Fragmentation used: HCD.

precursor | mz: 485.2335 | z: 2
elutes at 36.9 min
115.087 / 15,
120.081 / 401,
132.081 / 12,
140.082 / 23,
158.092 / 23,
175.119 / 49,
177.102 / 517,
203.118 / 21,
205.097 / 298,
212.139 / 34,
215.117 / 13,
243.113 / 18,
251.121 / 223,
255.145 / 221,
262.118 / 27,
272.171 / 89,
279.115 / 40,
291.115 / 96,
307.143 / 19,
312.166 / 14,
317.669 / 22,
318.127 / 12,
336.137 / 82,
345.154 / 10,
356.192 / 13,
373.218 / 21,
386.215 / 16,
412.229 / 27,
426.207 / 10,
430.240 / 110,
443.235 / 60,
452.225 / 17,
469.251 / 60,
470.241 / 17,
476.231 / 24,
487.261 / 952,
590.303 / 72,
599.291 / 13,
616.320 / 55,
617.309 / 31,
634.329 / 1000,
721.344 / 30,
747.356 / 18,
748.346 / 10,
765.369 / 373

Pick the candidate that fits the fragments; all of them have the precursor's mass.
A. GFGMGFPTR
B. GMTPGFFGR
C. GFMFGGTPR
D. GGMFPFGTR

Answer: C, GFMFGGTPR. Matches (b and y ions) = 5 for A, 1 for B, 10 for C and 1 for D.

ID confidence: 99%
Assignments: y1+ at 175.119; y2+ at 272.171; y3+ at 373.218; y4+ at 430.240; y5+ at 487.261; y6+ at 634.329; y6++ at 317.669; y7+ at 765.369; b2+ at 205.097; b3+ at 336.137; y1-NH3+ at 158.092; y2-NH3+ at 255.145; y3-NH3+ at 356.192; y4-H2O+ at 412.229; y5-H2O+ at 469.251; y6-H2O+ at 616.320; y7-H2O+ at 747.356; y7-NH3+ at 748.346; b3-H2O+ at 318.127; a2+ at 177.102; precursor-H2O++ at 476.231; FM-CO internal at 251.121; FGG internal at 262.118; FM internal at 279.115; imm(F) at 120.081